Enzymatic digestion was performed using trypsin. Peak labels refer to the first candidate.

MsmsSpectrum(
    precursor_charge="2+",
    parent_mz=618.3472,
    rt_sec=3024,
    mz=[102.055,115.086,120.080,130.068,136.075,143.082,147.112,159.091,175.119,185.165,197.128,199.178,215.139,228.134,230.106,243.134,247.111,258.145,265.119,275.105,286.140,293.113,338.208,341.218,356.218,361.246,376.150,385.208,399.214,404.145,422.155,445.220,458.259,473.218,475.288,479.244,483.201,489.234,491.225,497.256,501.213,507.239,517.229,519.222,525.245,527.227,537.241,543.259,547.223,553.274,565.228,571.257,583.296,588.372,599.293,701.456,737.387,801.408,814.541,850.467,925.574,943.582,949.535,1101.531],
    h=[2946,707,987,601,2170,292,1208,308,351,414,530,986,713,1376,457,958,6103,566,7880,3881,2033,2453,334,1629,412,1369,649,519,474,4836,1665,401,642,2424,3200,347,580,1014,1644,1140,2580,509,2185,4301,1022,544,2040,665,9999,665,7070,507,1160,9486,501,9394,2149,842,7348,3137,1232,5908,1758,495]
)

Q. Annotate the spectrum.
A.
ion	m/z
y1	147.112
y3	361.246
y4	475.288
y5	588.372
y6	701.456
y7	814.541
y8	943.582
b2	293.113
b3	422.155
y4-NH3	458.259
y8-H2O	925.574
b2-H2O	275.105
b3-H2O	404.145
b4-H2O	517.229
a1	102.055
a2	265.119
internal IT-H2O	197.128
internal IT	215.139
internal LN	228.134
internal EL	243.134
internal ELI-H2O	338.208
internal ILN	341.218
internal ELI	356.218
imm Y	136.075

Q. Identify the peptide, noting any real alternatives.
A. EYELILNITK
Probability correct: 0.99
Competing matches: none close

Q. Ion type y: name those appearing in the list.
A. y1, y3, y4, y5, y6, y7 and y8.